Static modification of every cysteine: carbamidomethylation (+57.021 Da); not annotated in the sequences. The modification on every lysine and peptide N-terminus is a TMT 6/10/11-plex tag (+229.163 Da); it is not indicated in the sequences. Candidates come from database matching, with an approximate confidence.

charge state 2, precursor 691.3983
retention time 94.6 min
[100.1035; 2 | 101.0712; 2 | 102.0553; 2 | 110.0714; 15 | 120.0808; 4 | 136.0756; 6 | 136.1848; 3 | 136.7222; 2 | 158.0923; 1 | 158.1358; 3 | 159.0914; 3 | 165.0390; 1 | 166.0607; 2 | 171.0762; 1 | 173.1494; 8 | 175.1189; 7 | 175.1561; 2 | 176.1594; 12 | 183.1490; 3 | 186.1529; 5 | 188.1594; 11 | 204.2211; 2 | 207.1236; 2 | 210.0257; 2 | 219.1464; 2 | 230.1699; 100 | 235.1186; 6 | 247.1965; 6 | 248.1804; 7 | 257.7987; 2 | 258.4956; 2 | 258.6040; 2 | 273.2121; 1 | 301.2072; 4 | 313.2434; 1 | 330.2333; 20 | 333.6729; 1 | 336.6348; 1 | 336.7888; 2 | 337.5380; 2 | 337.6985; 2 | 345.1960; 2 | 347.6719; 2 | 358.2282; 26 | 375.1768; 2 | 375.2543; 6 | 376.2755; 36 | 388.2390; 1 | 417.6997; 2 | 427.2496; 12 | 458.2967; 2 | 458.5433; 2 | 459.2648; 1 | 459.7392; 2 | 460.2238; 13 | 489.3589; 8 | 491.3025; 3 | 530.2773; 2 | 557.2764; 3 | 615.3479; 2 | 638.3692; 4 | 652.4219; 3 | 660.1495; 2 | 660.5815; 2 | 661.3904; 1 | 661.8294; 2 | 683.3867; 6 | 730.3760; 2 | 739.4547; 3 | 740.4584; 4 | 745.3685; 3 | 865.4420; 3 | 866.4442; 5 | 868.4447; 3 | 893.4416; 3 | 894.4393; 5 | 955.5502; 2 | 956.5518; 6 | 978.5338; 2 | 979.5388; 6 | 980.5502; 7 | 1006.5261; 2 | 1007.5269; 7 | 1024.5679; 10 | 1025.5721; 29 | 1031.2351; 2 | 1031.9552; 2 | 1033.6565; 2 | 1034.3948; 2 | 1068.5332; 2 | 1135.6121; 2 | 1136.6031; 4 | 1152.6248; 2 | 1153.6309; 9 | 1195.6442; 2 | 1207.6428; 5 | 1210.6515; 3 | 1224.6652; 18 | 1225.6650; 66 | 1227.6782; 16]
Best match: QQPM(ox)YLK 90%
Chemical formula: C57[13C]8H106N12[15N]2O16S
Calculated monoisotopic mass: 1380.7841 Da
Error: -1.5 ppm
Bond coverage: 4 of 6
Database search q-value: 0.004
Source protein: Protein KRI1 homolog (Kri1, Q8VDQ9)
Protein positions: 116-122
Protein's organism: Mus musculus
Measured neutral mass: 1380.782 Da
Order taken from the database: Q2-M4
Peaks accounted for:
- immonium Q, 101.0712
- immonium Y, 136.0756
- tag ion, 230.1699
- a1, 330.2333
- b1, 358.2282
- y1, 376.2755
- a2, 458.2967
- y2, 489.3589
- y3, 652.4219
- b4, 730.3760
- a5, 865.4420
- b5, 893.4416
- a6, 978.5338
- b6, 1006.5261
- y6, 1024.5679

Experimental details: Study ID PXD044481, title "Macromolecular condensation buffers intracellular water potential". In terms of species, the sample is from Mus musculus. The sample: material: primary lung fibroblasts; tmt channels: control, hypoosmotic, hyperosmotic, low temperature, high temperature (duplicates) mixed in one run. The sample was digested using trypsin. Instrument: Q Exactive; fragmentation: HCD.